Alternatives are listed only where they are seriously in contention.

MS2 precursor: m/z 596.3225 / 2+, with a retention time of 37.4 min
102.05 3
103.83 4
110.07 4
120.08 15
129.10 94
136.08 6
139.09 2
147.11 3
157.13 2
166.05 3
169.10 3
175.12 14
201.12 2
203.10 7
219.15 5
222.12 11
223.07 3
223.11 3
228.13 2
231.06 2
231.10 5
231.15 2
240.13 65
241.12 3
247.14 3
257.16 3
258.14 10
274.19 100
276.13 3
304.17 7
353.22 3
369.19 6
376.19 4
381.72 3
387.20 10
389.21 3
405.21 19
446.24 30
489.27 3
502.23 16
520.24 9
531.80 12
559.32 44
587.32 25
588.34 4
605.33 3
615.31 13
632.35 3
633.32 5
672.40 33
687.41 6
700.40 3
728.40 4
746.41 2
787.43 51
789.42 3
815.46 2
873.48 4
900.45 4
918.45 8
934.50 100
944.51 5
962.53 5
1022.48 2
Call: EKFDIIGDVR
Probability correct: 0.99
Alternatives: none in contention
Elemental formula: C53H86N14O17
Monoisotopic mass: 1190.6295 Da
Precursor error: +0.8 ppm
Share of listed intensity explained: 73%
Backbone bonds with an ion: 9 of 9
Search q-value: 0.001
Precursor neutral mass: 1190.630 Da
Ion assignments: 175.12 -> y(1) | 274.19 -> y(2) | 389.21 -> y(3) | 446.24 -> y(4) | 559.32 -> y(5) | 672.40 -> y(6) | 787.43 -> y(7) | 934.50 -> y(8) | 531.80 -> y(9)++ | 258.14 -> b(2) | 405.21 -> b(3) | 520.24 -> b(4) | 633.32 -> b(5) | 746.41 -> b(6) | 918.45 -> b(8) | 257.16 -> y(2)-NH3 | 240.13 -> b(2)-H2O | 241.12 -> b(2)-NH3 | 387.20 -> b(3)-H2O | 502.23 -> b(4)-H2O | 615.31 -> b(5)-H2O | 728.40 -> b(6)-H2O | 900.45 -> b(8)-H2O | 102.05 -> a(1) | 605.33 -> a(5) | 587.32 -> prec-H2O++ | 376.19 -> int FDI | 489.27 -> int FDII | 120.08 -> F immonium

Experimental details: Cleaved with trypsin. MS instrument: Orbitrap Exploris 480 | fragmentation: HCD.